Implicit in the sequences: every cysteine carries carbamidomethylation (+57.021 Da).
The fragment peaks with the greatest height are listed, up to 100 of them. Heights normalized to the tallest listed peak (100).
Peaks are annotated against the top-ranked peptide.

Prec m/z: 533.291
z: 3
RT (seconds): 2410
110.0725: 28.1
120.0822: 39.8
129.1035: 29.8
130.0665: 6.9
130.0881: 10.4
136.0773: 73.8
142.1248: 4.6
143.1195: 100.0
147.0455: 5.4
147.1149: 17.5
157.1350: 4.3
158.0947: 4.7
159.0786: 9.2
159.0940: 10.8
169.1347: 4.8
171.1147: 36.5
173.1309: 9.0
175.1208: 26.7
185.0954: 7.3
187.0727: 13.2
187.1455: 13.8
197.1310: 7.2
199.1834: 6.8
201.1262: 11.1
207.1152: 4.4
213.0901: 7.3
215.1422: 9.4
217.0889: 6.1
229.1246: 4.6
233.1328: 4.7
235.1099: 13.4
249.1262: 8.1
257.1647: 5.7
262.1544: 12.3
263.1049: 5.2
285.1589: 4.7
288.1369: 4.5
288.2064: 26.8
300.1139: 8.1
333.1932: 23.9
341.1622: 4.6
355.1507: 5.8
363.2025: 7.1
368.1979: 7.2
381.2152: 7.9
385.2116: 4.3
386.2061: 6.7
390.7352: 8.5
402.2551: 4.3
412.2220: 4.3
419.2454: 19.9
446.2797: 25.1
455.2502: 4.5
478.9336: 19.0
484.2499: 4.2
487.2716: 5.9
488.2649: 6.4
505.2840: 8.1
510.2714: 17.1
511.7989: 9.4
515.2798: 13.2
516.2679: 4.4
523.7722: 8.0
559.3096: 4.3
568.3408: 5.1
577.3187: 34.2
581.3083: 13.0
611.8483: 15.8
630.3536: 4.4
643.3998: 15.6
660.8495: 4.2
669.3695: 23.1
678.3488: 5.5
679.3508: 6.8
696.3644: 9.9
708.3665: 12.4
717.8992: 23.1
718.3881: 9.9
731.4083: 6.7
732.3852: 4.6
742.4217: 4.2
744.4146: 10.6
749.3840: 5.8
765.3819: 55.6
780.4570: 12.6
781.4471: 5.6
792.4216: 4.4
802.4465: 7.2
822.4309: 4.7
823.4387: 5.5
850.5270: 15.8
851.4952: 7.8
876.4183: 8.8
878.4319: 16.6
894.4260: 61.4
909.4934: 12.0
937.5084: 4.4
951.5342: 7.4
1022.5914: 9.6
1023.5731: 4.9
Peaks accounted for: y1 +R 175.1208 | y3 +QV 402.2551 | y5 +QI 643.3998 | y6 +H 780.4570 | y6++ 390.7352 | y7 +E 909.4934 | y7++ 455.2502 | y8 +L 1022.5914 | y8++ 511.7989 | y9++ +I 568.3408 | y10++ +S 611.8483 | y11++ +D 669.3695 | y12++ +P 717.8992 | y12+++ 478.9336 | y1-NH3 158.0947 | y2-NH3 257.1647 | y11-NH3++ 660.8495 | a2 233.1328 | H immonium 110.0725 | Y immonium 136.0773
Proposed peptides: {"YPDSILEHQIQVR": "99%"}
Calculated monoisotopic mass: 1596.8260 Da | Explained intensity: 24% | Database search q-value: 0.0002 | Measured neutral mass: 1596.851 Da

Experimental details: Sampled organism(s): Homo sapiens. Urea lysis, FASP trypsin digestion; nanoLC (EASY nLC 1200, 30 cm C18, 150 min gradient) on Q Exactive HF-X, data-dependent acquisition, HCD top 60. Sample details: strain: HK-2; material: cells. The peptides come from proteins digested with trypsin. Peptide fragmentation: HCD.